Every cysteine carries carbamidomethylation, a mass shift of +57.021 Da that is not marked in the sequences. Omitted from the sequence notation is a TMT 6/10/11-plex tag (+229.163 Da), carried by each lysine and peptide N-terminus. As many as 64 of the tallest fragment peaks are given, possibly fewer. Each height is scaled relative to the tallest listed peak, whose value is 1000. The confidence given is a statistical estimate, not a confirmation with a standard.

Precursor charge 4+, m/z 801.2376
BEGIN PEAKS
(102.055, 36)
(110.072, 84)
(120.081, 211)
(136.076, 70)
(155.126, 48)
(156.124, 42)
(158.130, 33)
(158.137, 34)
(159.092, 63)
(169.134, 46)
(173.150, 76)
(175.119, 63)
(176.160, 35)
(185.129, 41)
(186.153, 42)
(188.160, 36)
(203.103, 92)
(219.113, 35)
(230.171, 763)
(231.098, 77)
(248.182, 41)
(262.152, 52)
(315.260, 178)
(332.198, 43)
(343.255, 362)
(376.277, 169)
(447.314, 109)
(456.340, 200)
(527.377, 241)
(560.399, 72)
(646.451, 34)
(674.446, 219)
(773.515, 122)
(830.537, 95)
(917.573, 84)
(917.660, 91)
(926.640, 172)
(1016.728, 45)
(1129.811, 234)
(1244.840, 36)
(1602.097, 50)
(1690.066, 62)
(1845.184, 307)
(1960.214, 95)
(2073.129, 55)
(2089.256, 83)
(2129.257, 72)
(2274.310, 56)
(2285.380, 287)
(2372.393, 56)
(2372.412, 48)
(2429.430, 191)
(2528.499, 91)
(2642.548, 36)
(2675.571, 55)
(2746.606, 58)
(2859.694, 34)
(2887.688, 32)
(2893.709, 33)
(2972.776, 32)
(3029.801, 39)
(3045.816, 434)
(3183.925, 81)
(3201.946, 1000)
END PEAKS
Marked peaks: {"imm E": 102.055, "imm F": 120.081, "int. IA": 185.129, "int. AF": 219.113, "intact tag": 230.171, "a(1)": 315.260, "int. IAF": 332.198, "b(1)": 343.255, "y(1)": 376.277, "y(2)": 447.314, "b(2)": 456.340, "b(3)": 527.377, "y(3)": 560.399, "a(4)": 646.451, "b(4)": 674.446, "b(5)": 773.515, "b(6)": 830.537, "b(7)": 917.573, "y(4)": 917.660, "y(5)": 1016.728, "y(6)": 1129.811, "y(7)": 1244.840, "y(8)": 1602.097, "y(10)": 1845.184, "y(11)": 1960.214, "b(15)": 2073.129, "y(12)": 2089.256, "y(14)": 2285.380, "y(15)": 2372.393, "y(16)": 2429.430, "y(17)": 2528.499, "b(18)": 2642.548, "y(18)": 2675.571, "y(19)": 2746.606, "y(20)": 2859.694, "prec": 3201.946}
What it could be:
1. IIAFVGSPVEDNEKDLVKLAK | 99%
PTMs: only the fixed ones
Error: +0.5 ppm
Cleavages seen: 18 of 20
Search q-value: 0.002
Measured neutral mass: 3200.921 Da

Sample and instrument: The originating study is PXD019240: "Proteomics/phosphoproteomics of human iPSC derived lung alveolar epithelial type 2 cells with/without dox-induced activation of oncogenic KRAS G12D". Species of origin: Homo sapiens. Conditions of this sample: strain: iPSC line with NKX2-1 GFP and SFTPC tdTomato reporters; material: iPSC-derived alveolar epithelial type 2 cells; genotype: doxycycline-inducible KRAS G12D in AAVS1; extract: whole proteome; tmt mix: doxycycline vs vehicle. Cleaved with trypsin. Measurements were performed with Q Exactive HF-X as the instrument. The peak lists were processed by MaxQuant, which moves fragments of known charge to their 1+ m/z.